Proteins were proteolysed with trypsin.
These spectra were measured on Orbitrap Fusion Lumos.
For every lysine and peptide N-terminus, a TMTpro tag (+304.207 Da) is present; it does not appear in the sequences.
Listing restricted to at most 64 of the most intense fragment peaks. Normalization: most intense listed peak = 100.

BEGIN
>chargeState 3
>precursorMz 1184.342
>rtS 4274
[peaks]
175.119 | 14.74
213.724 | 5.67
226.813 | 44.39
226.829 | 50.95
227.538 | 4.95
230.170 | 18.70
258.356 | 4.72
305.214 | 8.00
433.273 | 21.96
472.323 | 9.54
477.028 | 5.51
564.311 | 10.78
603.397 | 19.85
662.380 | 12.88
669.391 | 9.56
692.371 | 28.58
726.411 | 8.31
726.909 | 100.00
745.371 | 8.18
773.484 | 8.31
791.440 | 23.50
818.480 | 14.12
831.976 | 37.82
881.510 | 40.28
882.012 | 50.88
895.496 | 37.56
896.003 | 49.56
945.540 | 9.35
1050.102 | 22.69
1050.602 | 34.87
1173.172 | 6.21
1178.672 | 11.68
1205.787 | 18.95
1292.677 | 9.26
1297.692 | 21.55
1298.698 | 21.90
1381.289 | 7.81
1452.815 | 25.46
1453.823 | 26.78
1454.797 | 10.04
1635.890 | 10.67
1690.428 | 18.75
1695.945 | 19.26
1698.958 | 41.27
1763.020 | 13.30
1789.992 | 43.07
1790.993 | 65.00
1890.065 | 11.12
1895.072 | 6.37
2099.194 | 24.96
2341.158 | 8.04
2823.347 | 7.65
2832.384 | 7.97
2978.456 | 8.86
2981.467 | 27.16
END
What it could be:
1) QMQVGGKDPLVPEENDKTTVIALR, 99%
Mods: only the fixed ones | Calculated mass: 3550.0010 Da | Share of listed intensity explained: 64% | Cleavages seen: 12 of 23 | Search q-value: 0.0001
Ion assignments:
175.119 y1 +R
472.323 y4 +IAL
773.484 y7 +TTV
1205.787 y8 +K
603.397 y8 2+
1789.992 y13
895.496 y13 2+
2099.194 y16 +PLV
1050.102 y16 2+
433.273 b1 +Q
564.311 b2 +M
692.371 b3 +Q
791.440 b4 +V
669.391 b7 2+ +GGK
1452.815 b8 +D
726.909 b8 2+
831.976 b10 2+ +PL
881.510 b11 2+ +V
1178.672 prec-NH3 3+
662.380 int(NDK)
305.214 intact tag
882.012 b11 2+ M+1
896.003 y13 2+ M+1
1050.602 y16 2+ M+1
1453.823 b8 M+1
1790.993 y13 M+1